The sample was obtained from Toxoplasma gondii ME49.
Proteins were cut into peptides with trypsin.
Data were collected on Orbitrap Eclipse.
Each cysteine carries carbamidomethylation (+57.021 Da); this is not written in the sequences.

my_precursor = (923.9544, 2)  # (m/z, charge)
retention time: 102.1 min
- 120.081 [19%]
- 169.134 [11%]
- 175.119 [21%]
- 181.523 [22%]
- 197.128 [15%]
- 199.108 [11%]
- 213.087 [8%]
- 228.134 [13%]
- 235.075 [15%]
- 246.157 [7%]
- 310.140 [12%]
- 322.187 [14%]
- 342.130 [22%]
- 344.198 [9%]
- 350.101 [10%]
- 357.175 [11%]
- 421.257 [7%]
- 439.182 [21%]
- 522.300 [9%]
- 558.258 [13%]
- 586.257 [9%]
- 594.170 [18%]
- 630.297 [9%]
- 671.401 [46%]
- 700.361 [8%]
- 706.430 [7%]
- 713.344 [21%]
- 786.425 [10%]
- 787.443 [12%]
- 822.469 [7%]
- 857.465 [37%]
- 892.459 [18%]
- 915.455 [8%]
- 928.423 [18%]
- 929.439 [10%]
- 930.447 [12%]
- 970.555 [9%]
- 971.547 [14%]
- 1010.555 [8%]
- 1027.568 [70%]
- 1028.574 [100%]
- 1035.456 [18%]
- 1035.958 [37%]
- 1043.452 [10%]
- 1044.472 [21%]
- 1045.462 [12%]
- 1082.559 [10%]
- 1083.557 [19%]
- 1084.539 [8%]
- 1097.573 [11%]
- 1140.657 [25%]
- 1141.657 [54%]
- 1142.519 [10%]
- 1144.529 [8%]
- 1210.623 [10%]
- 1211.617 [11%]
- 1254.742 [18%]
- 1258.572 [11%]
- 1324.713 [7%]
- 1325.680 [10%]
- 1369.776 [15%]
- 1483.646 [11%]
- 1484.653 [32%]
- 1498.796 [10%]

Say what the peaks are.
120.081	Imm-F
175.119	y1
235.075	b2
322.187	y2
350.101	b3
357.175	int(GIAD)
421.257	y3
594.170	b5
671.401	y5
786.425	y6
857.465	y7
970.555	y8
1027.568	y9
1140.657	y10

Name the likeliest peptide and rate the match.
1. M[+15.9949]SDEDLLGIADHLVFR | 0.99

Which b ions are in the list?
b2, b3 and b5.

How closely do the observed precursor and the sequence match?
The calculated value is m/z 923.9538, and the resulting error is +0.6 ppm.